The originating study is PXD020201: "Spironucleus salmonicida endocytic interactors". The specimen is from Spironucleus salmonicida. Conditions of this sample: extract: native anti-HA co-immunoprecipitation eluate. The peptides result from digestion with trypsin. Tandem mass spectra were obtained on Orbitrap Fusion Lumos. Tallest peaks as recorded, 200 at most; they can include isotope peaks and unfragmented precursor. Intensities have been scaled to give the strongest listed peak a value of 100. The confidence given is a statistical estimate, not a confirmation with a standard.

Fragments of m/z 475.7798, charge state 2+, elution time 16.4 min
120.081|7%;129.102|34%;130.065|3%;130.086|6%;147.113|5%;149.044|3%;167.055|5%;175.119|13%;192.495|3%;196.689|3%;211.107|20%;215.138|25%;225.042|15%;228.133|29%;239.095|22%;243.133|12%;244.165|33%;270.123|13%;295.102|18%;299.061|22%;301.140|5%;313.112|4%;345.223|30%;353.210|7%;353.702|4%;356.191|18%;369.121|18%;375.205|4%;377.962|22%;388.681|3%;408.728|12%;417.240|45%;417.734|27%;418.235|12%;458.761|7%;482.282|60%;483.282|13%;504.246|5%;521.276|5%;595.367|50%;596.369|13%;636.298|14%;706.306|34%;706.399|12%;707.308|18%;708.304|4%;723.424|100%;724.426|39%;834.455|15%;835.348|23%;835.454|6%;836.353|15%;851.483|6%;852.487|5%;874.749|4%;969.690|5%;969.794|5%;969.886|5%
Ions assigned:
175.119: y1
211.107: b2-NH3
228.133: b2
345.223: y3
353.702: y6-NH3++
356.191: b3
417.734: y7-NH3++
418.235: y7-NH3++ iso1
482.282: y4
483.282: y4 iso1
595.367: y5
596.369: y5 iso1
706.399: y6-NH3
723.424: y6
724.426: y6 iso1
834.455: y7-NH3
835.454: y7-NH3 iso1
851.483: y7
852.487: y7 iso1
Candidate: VQQLHGLR
Assignment confidence: 0.99
Could also be: none
Mods: none | Calculated monoisotopic mass: 949.5457 Da | Mass error: -0.7 ppm | Bonds covered: 6 of 7 | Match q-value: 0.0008 | Organism: Spironucleus salmonicida | Measured neutral mass: 949.545 Da | Order not shown by the fragments: G6-L7
Looks chimeric with: IESDEMPK, charge 2, m/z 474.72; its peaks: y1 147.113, b2 243.133, y2 244.165, y3 375.205, y4 504.246, y6 706.306, y7 835.348